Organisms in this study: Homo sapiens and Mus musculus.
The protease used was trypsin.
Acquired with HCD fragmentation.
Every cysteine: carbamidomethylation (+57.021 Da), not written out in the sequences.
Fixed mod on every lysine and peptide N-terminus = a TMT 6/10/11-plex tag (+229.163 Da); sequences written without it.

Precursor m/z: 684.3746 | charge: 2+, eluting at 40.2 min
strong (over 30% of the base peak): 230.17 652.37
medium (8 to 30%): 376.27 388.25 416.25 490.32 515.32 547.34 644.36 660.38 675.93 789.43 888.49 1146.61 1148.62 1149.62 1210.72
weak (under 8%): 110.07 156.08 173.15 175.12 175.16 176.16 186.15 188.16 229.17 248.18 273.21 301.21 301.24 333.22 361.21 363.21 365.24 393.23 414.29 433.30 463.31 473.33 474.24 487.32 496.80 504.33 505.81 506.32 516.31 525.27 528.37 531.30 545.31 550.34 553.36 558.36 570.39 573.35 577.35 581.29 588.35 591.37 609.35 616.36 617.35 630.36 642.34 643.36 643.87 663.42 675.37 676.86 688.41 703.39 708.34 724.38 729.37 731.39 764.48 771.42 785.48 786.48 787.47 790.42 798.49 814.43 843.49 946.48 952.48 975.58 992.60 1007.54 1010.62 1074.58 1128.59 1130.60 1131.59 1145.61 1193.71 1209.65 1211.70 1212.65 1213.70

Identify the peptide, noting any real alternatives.
WVESM[Oxidation]GGK [very high]

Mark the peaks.
230.17 -> tag ion; 376.27 -> y1; 388.25 -> a1; 416.25 -> b1; 433.30 -> y2; 487.32 -> a2; 490.32 -> y3; 515.32 -> b2; 573.35 -> y4-CH4SO; 616.36 -> a3; 644.36 -> b3; 652.37 -> prec-CH4SO^2+; 660.38 -> y5-CH4SO; 675.37 -> prec-H2O^2+; 703.39 -> a4; 724.38 -> y5; 731.39 -> b4; 789.43 -> y6-CH4SO; 814.43 -> b5-CH4SO; 888.49 -> y7-CH4SO

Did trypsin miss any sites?
There are none.